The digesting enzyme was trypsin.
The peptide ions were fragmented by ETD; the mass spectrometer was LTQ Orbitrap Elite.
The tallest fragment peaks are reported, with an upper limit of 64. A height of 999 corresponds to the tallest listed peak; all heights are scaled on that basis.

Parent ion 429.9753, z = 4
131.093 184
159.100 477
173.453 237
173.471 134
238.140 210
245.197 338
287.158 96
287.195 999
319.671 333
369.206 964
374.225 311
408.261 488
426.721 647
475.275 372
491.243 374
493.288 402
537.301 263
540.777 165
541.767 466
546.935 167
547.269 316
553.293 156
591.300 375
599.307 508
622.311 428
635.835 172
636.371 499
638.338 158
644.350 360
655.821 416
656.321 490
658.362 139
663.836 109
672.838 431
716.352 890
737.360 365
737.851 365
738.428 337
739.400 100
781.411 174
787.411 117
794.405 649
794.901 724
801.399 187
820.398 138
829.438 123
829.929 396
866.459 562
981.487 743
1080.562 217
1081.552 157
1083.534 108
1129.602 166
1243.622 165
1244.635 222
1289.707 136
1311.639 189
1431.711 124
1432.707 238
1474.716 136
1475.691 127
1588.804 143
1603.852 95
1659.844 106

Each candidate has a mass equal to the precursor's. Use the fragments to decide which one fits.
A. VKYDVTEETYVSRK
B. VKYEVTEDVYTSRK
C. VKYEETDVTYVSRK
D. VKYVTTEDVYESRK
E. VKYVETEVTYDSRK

The answer is B. Matched c and z ion counts: 19 for A, 29 for B, 19 for C, 12 for D and 18 for E.

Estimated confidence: 99%
Peak identities: z1 = 131.09, z4++ = 238.14, c2 = 245.20, z2 = 287.20, z5++ = 319.67, z6++ = 369.21, z3 = 374.23, c3 = 408.26, z7++ = 426.72, z4 = 475.28, c8++ = 491.24, c4 = 537.30, c9++ = 540.78, z9++ = 541.77, z10++ = 591.30, c10++ = 622.31, c5 = 636.37, z5 = 638.34, z11++ = 655.82, z11++ isotope = 656.32, c11++ = 672.84, c12++ = 716.35, z12++ = 737.36, c13++ = 794.41, c13++ isotope = 794.90, z13++ = 801.40, c7 = 866.46, c8 = 981.49, c9 = 1080.56, z9+H = 1083.53, c10 = 1243.62, c10 isotope = 1244.64, z11+H = 1311.64, c12 = 1431.71